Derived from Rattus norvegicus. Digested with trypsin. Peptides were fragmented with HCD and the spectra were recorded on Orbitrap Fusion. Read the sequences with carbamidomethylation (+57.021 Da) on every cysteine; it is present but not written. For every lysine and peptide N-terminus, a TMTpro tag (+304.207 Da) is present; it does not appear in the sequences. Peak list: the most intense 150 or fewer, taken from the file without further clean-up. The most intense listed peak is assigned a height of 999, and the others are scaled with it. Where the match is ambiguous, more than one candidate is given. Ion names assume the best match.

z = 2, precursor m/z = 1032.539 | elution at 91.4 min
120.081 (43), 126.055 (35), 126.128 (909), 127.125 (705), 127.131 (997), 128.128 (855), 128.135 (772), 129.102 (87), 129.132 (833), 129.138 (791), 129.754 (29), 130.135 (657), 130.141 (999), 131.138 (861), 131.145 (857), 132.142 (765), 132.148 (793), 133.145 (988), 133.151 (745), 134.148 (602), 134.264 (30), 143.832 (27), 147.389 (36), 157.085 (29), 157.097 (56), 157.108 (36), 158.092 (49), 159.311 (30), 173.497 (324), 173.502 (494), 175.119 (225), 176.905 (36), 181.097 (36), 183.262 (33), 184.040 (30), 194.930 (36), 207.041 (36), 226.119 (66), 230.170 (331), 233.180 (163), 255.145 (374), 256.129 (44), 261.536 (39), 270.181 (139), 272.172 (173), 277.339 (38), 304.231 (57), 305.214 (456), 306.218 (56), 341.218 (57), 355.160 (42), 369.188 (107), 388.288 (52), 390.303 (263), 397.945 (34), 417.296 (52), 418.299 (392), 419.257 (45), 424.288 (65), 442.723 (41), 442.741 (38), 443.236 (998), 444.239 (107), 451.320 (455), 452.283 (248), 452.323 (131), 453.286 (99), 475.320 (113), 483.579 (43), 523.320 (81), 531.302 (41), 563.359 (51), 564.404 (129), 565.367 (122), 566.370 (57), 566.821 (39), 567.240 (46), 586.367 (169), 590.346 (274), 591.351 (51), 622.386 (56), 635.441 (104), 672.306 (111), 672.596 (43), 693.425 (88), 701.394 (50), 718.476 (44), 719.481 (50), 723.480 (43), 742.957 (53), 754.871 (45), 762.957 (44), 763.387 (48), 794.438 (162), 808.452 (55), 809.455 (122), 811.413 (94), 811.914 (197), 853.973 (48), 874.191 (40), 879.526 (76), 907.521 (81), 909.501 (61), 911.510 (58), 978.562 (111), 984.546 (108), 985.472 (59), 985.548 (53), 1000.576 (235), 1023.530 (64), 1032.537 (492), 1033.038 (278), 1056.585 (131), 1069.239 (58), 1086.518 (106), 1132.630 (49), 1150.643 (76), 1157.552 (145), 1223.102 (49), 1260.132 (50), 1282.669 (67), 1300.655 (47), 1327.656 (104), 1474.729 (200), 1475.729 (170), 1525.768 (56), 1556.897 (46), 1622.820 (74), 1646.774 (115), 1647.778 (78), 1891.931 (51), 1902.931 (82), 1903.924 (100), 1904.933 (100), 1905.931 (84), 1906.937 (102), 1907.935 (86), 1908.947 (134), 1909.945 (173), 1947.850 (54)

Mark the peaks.
120.081 F immonium | 126.128 reporter | 127.125 reporter | 127.131 reporter | 128.128 reporter | 128.135 reporter | 129.132 reporter | 129.138 reporter | 130.135 reporter | 130.141 reporter | 131.138 reporter | 131.145 reporter | 132.142 reporter | 132.148 reporter | 133.145 reporter | 133.151 reporter | 134.148 reporter | 157.108 y(1)-H2O | 158.092 y(1)-NH3 | 175.119 y(1) | 255.145 y(2)-NH3 | 272.172 y(2) | 305.214 tag ion | 306.218 tag ion M+1 | 369.188 y(3)-NH3 | 390.303 a(1) | 418.299 b(1) | 443.236 y(4) | 444.239 y(4) M+1 | 475.320 b(2) | 590.346 b(3) | 591.351 b(3) M+1 | 672.306 y(6) | 794.438 b(5) | 879.526 a(6) | 907.521 b(6) | 978.562 b(7) | 985.472 y(9) | 1023.530 prec-H2O^2+ | 1032.537 prec^2+ | 1033.038 prec^2+ M+1 | 1086.518 y(10) | 1132.630 b(9)-H2O | 1150.643 b(9) | 1157.552 y(11) | 1327.656 y(13) | 1474.729 y(14) | 1475.729 y(14) M+1 | 1646.774 y(16) | 1647.778 y(16) M+1

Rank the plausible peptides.
IGDFGLATALENDGNPR
Match probability: 0.99
Apparently also in the isolation window: FLQDTIEEM[Oxidation]ALK, charge 2, m/z 1031.57; its peaks: 451.320 y(1) | 564.404 y(2) | 565.367 b(2) | 635.441 y(3) | 693.425 b(3) | 808.452 b(4) | 909.501 b(5)